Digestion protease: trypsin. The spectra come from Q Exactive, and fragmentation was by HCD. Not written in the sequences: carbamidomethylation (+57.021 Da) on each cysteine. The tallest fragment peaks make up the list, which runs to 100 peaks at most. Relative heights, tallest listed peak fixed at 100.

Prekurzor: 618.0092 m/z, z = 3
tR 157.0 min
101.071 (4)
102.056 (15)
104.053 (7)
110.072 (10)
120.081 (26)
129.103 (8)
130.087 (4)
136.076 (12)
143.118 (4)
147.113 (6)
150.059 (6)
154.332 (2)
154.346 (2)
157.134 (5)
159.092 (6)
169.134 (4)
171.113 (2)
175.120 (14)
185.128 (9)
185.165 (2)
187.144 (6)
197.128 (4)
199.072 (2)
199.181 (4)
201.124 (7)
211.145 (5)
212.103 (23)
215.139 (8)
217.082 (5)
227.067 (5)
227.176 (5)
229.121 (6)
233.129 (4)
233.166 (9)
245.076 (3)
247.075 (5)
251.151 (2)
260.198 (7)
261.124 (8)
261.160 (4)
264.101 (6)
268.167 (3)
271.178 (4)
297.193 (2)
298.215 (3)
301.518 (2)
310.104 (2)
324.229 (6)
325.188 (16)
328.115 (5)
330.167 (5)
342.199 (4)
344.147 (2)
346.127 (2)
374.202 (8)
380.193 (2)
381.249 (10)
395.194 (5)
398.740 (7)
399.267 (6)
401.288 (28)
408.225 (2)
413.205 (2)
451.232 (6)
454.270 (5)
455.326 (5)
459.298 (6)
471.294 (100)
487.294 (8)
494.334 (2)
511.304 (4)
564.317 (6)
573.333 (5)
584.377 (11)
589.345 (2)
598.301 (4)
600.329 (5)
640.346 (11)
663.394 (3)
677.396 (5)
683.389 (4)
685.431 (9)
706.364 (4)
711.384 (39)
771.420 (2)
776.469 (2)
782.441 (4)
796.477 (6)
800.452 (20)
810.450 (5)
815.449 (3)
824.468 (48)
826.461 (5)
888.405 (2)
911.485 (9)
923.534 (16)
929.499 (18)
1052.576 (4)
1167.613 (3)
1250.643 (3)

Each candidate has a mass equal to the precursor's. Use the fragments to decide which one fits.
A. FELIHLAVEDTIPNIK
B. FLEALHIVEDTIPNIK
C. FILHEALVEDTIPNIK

The answer is C, FILHEALVEDTIPNIK. Compare the matched b and y ions: 12 for A, 13 for B and 15 for C.

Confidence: firm
Peak identities:
imm(E)	102.056
imm(H)	110.072
imm(F)	120.081
y1-H2O	129.103
y1-NH3	130.087
y1	147.113
int AL-CO	157.134
int AL	185.128
int TI-CO	187.144
int TI-H2O	197.128
int DT-H2O	199.072
int IL-CO	199.181
int VE-CO	201.124
int IP	211.145
int PN	212.103
int TI	215.139
int DT	217.082
int ED-H2O	227.067
int IL	227.176
int VE	229.121
a2	233.166
int ED	245.076
int LH	251.151
y2	260.198
b2	261.160
int IPN	325.188
int EDT-H2O	328.115
int DTI	330.167
int VED	344.147
int EDT	346.127
int LHE	380.193
int LHEA	451.232
y4-NH3	454.270
y4	471.294
b4	511.304
y5	584.377
b5	640.346
a6	683.389
y6	685.431
b6	711.384
y7-H2O	782.441
a7	796.477
y7	800.452
b7	824.468
y8-H2O	911.485
b8	923.534
y8	929.499
b9	1052.576
b10	1167.613
b11-H2O	1250.643